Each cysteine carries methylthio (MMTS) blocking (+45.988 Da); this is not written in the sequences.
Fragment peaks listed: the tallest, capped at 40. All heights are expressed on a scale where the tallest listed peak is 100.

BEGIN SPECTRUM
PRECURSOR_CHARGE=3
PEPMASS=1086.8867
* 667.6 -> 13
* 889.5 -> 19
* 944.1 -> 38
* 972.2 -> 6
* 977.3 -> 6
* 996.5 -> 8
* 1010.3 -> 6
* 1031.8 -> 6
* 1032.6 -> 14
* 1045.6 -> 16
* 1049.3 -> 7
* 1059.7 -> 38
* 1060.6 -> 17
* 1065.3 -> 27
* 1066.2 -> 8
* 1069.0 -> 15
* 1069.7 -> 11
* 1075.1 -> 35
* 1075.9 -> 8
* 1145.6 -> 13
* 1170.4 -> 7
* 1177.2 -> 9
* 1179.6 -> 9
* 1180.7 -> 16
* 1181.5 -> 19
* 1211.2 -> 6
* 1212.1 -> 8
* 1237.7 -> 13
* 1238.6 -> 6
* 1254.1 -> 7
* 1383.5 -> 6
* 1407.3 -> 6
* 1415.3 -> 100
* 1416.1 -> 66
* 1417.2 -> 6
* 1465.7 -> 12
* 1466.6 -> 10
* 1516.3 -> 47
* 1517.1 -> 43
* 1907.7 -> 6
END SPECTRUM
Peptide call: QVTTPEEIAQVATISANGDGAIGNLISDAM[Oxidation]KK 90%
Modified residues: oxidation on M30 | Elemental formula: C137H232N38O51S | Calculated monoisotopic mass: 3257.6449 Da | Bonds covered: 9 of 31 | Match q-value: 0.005 | Protein match: Heat shock protein 60 (BEMITA_LOCUS8461, A0A7S5HG04) | Protein positions: 159-190
Matched peaks:
- y13++, 667.6
- y18++, 889.5
- y28+++, 944.1
- y20++, 996.5
- b22-H2O++, 1075.1
- y23++, 1145.6
- b11-NH3+, 1179.6
- y24++, 1181.5
- y25++, 1237.7
- y28++, 1415.3
- y29++, 1465.7
- y30++, 1516.3

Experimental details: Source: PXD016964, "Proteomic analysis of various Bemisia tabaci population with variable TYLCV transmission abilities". Organism: Bemisia tabaci. Recorded for this sample: material: whole adult insects; medium: cotton seedlings. Digestion: trypsin. These spectra were measured on LTQ Orbitrap Velos. Low-resolution MS/MS; allow 0.5 m/z on fragment masses.